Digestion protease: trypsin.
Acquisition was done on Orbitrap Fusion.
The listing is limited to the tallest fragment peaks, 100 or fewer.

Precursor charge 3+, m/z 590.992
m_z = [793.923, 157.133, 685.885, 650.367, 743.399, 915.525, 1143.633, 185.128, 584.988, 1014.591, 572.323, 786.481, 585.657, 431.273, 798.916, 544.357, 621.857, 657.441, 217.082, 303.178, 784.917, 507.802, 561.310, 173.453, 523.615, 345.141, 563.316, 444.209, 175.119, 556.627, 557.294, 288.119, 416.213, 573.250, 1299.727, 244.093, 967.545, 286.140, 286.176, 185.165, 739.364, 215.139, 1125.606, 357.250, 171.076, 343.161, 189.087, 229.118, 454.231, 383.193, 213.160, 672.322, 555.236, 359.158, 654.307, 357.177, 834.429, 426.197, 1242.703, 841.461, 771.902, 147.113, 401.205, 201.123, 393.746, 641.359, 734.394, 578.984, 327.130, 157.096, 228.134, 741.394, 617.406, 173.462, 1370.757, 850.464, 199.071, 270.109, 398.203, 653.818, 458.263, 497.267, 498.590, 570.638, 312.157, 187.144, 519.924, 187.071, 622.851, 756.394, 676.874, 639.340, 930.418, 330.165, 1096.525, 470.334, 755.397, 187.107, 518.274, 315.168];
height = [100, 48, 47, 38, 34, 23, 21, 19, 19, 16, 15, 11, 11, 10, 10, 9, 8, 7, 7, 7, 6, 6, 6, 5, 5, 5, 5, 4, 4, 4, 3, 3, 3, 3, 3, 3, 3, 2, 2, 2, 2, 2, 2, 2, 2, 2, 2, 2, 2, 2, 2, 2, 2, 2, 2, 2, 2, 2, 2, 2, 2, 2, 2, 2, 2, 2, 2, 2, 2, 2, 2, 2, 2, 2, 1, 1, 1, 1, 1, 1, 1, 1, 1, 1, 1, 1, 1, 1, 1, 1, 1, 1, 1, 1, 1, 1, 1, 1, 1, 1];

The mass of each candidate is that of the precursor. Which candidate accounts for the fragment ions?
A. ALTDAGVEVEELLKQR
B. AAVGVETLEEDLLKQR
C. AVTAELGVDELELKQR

Pick A, ALTDAGVEVEELLKQR. Matched fragment ions of the b and y series: 25 for A, 10 for B and 12 for C.

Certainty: secure
Explained peaks: 793.923 is y14(2+); 157.133 is a2; 685.885 is y12(2+); 650.367 is y11(2+); 743.399 is y13(2+); 915.525 is y7; 1143.633 is y9; 185.128 is b2; 584.988 is p-H2O(3+); 1014.591 is y8; 572.323 is y9(2+); 786.481 is y6; 431.273 is y3; 544.357 is y4; 621.857 is y10(2+); 657.441 is y5; 217.082 is internal-TD; 303.178 is y2; 784.917 is y14-H2O(2+); 507.802 is y8(2+); 345.141 is internal-TDAG; 563.316 is y9-H2O(2+); 175.119 is y1; 288.119 is internal-TDA; 1299.727 is y11; 244.093 is internal-DAG; 286.140 is internal-GVE; 286.176 is b3; 739.364 is b8-H2O; 215.139 is internal-LT; 343.161 is internal-DAGV; 189.087 is internal-TD-CO; 229.118 is internal-VE; 454.231 is b5-H2O; 383.193 is b4-H2O; 357.177 is internal-AGVE; 1242.703 is y10; 841.461 is y15-H2O(2+); 401.205 is b4; 201.123 is internal-VE-CO; 393.746 is y6(2+); 641.359 is y11-H2O(2+); 734.394 is y13-H2O(2+); 157.096 is internal-GV; 228.134 is internal-AGV; 1370.757 is y12; 850.464 is y15(2+); 199.071 is internal-TD-H2O; 270.109 is internal-TDA-H2O; 458.263 is y7(2+); 312.157 is internal-LTD-H2O; 187.144 is internal-LT-CO; 187.071 is internal-DA; 676.874 is y12-H2O(2+); 330.165 is internal-LTD; 1096.525 is b11-H2O